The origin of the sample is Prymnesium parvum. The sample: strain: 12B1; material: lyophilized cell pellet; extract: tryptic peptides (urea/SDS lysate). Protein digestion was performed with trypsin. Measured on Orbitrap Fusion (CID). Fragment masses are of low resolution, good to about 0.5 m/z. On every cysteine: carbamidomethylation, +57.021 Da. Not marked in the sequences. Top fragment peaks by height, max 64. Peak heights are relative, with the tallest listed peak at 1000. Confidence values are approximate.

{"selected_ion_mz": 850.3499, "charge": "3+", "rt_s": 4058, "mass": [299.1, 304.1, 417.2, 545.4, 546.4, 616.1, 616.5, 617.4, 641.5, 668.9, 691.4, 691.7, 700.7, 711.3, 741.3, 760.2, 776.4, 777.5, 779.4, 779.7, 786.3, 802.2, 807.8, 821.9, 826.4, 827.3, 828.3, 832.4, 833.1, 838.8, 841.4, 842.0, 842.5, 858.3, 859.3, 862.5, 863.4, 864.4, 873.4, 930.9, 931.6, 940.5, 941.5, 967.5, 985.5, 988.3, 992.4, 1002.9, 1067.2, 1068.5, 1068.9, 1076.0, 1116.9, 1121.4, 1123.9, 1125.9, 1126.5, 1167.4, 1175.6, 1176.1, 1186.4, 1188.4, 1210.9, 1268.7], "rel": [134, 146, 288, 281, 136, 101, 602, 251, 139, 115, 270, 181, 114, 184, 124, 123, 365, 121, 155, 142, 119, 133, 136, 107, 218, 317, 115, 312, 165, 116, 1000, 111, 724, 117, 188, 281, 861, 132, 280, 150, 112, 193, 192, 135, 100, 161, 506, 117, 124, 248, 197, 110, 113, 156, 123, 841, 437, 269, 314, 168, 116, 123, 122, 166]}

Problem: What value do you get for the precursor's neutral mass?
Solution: Taking the proton mass 1.00728 off the m/z and then multiplying by 3 gives 2548.028 Da.

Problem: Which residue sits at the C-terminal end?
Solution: Arginine (R)

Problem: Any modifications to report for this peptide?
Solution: No, none.

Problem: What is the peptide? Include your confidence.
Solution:
#1 GAAVDCDHPPFTCEESCAQLER: 99%

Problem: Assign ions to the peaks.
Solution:
y2	304.1
y3	417.2
y4	545.4
y5	616.5
y6	776.4
y7	863.4
y8	992.4
y9	1121.4
y10^2+	641.5
y11^2+	691.7
y14^2+	862.5
y15^2+	930.9
y17^2+	1068.5
y18^2+	1125.9
y19^2+	1175.6
b8	826.4
b14^2+	779.4
b17^2+	967.5
b18^2+	1002.9
b19^2+	1067.2
y4 isotope	546.4
y5 isotope	617.4
y6 isotope	777.5
y7 isotope	864.4

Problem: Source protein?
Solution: J domain-containing protein (AB1Y20_010362, A0AB34IQW2), residues 59 to 80.

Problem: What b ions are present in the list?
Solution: b8, b14, b17, b18 and b19.

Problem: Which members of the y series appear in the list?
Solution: y2, y3, y4, y5, y6, y7, y8, y9, y10, y11, y14, y15, y17, y18 and y19.

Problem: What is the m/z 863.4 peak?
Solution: The identity of the m/z 863.4 peak is y7: the last 7 residues (SCAQLER), charge 1+.